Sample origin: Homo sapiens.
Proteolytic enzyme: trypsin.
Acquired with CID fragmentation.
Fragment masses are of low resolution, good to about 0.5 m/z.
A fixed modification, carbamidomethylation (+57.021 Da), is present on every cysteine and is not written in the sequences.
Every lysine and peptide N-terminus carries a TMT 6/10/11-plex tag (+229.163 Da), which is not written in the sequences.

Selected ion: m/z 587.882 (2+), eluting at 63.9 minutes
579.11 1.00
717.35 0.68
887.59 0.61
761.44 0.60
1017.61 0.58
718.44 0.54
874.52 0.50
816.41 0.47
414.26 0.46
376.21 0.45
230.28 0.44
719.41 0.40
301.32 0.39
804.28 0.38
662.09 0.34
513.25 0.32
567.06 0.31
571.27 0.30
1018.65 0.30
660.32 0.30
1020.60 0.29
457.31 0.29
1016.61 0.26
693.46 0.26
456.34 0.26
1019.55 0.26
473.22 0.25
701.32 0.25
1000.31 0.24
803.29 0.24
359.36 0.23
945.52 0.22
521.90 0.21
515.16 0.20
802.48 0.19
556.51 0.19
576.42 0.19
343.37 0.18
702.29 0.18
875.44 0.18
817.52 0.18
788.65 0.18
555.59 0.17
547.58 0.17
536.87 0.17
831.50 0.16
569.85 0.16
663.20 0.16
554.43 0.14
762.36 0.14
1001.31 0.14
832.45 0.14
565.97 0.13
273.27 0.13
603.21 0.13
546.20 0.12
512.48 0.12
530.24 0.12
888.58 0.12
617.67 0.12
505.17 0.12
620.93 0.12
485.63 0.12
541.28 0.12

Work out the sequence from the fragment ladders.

Taking the precursor at m/z 587.882 with its charge of 2+, we get a neutral mass of 1173.749 Da.

y series | from C-terminus | start H2O + H+ (19.018):
y? 515.16: +496.14 = a gap, left open
y? 761.44: +246.28 = a mass that would fit D + M, or F + V, or M(+15.99) + V
y? 874.52: +113.08 = L/I
Gap from the last y ion to MH+: 300.24 = A with the terminal +229.16

b ladder, read from the N-terminal end, beginning with a proton (1.007):
b2 414.26: +413.25 = a mass that would fit A + L/I, or P + S, after taking off the terminal +229.16
b3 513.25: +98.99 = V
b4 660.32: +147.07 = F
b5 717.35: +57.03 = G
b6 816.41: +99.06 = V
b7 887.59: +71.18 = A
From the last b ion to the whole peptide (MH+, less water): 269.16 = a mass that would fit L/I + R

Putting the steps together: ALVFGVA{269.16}. This is not a full sequence. Any L could be I.

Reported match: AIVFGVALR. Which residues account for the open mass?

269.16 Da is LR, whose residues add up to 269.185.
Peptide mass: 1173.744 Da (calculated).

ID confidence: almost certain, 99%
Marked peaks: y(5) (515.16), y(7) (761.44), y(8) (874.52), b(2) (414.26), b(3) (513.25), b(4) (660.32), b(5) (717.35), b(6) (816.41), b(7) (887.59), precursor-18^2 (579.11), y(7) isotope (762.36), b(6) isotope (817.52), y(8) isotope (875.44), b(7) isotope (888.58)